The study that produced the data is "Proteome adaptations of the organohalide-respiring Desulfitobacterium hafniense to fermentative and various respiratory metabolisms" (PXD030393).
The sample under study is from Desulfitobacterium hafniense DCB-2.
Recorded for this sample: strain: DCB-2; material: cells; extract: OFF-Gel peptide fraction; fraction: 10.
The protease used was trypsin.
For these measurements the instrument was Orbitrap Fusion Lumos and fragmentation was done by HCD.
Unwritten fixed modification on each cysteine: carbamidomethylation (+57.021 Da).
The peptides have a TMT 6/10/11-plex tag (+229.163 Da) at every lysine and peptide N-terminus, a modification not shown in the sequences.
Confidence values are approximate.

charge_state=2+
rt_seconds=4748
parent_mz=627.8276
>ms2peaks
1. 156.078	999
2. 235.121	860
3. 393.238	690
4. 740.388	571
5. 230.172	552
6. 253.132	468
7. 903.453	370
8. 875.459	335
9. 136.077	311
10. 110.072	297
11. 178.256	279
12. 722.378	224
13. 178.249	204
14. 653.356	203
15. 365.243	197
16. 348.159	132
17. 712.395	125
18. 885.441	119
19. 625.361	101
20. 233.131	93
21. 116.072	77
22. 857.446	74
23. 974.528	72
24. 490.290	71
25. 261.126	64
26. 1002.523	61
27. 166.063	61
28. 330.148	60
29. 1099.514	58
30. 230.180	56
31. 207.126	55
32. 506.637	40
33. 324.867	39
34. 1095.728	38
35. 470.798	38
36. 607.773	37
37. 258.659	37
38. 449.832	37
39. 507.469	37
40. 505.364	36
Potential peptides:
#1 YPYSYVPH (very high, 99%)
Modifications: only the fixed ones
Formula: C59[13C]4H84N11[15N]O15
Precursor error: +9.8 ppm
Intensity explained: 85%
Cleavages seen: 7 of 7
Source protein: Thioredoxin (Dhaf_1823, B8FQH6)
Location: 417-424
Neutral mass: 1253.641 Da
Termini: one end was not made by the enzyme
Assigned peaks: Imm-H 110.07, Imm-Y 136.08, y1 156.08, intact tag 230.17, PY-CO internal 233.13, y2-H2O 235.12, y2 253.13, PY internal 261.13, PYS-H2O internal 330.15, PYS internal 348.16, a1 365.24, b1 393.24, b2 490.29, a3 625.36, b3 653.36, a4 712.40, b4-H2O 722.38, b4 740.39, a5 875.46, b5-H2O 885.44, b5 903.45, a6 974.53, b6 1002.52